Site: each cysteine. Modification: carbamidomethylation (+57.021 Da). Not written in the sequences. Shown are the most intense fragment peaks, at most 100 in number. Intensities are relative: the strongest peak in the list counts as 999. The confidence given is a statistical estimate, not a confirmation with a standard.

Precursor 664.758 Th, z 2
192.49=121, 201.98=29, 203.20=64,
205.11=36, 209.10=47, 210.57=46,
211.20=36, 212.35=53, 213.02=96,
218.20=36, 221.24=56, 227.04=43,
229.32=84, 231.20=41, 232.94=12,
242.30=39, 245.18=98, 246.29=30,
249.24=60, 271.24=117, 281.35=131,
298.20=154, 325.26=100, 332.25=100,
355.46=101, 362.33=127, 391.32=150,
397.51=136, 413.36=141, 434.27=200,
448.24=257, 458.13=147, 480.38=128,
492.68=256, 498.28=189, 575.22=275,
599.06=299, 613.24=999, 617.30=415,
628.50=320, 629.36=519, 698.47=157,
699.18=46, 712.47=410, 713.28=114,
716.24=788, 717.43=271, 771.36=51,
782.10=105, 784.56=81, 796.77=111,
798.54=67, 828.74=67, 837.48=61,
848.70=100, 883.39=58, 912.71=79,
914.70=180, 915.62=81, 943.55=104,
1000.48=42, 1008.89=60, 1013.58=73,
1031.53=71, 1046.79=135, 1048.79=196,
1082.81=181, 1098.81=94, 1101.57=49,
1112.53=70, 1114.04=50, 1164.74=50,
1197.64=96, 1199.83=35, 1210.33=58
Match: DLSDWVDGCDF 99%
Modified residues: only the fixed ones; Elemental formula: C57H77N13O22S; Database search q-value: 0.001; Observed mass: 1327.501 Da; Order not shown by the fragments: D1-L2, D4-W5, G8-C9, D10-F11
Ions assigned:
281.35 → y2+
498.28 → y4+
613.24 → y5+
712.47 → y6+
1013.58 → y8+
229.32 → b2+
617.30 → b5+
716.24 → b6+
211.20 → b2-H2O+
298.20 → b3-H2O+
413.36 → b4-H2O+
698.47 → b6-H2O+
713.28 → y6+ M+1
717.43 → b6+ M+1

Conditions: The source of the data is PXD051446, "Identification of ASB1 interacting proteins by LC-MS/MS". Species of origin: Mus musculus. Sample details: material: testis; treatment: anti-ASB1 immunoprecipitation; extract: immunoprecipitate, in-gel tryptic digest. The sample was digested using trypsin. For these measurements the instrument was LTQ Orbitrap Velos. Fragment tolerance: 0.5 m/z.